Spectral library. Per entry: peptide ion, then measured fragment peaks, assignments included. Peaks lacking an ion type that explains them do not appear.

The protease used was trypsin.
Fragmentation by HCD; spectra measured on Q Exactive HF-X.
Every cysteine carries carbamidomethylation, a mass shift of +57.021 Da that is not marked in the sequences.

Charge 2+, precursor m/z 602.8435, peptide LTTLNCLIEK
- 129.104[36] (y1-18)
- 130.088[23] (y1-17)
- 147.115[52] (y1)
- 187.147[100] (a2)
- 197.131[33] (b2-18)
- 215.142[55] (b2)
- 258.148[17] (y2-18)
- 276.159[18] (y2)
- 298.180[39] (b3-18)
- 388.170[14] (internal LNC)
- 389.245[16] (y3)
- 501.258[11] (internal LNCL)
- 662.365[32] (y5)
- 776.408[72] (y6)
- 889.494[47] (y7)
- 990.541[86] (y8)
- 1091.593[25] (y9)
P(correct): 99%

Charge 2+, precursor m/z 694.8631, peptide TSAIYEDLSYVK
- 102.057[7] (immonium E)
- 129.104[11] (y1-18)
- 130.088[9] (y1-17)
- 136.078[19] (immonium Y)
- 147.115[23] (y1)
- 157.136[24] (internal AI-28)
- 161.094[26] (a2)
- 171.079[49] (b2-18)
- 185.131[9] (internal AI)
- 189.089[24] (b2)
- 242.117[100] (b3-18)
- 246.184[8] (y2)
- 260.127[70] (b3)
- 272.163[5] (internal SAI)
- 293.116[5] (internal YE)
- 345.218[24] (a4)
- 373.214[12] (b4)
- 408.146[7] (internal YED)
- 409.251[12] (y3)
- 496.284[17] (y4)
- 609.367[13] (y5)
- 724.396[20] (y6)
- 853.442[36] (y7)
- 1016.506[100] (y8)
- 1129.591[25] (y9)
- 1200.635[17] (y10)
P(correct): 99%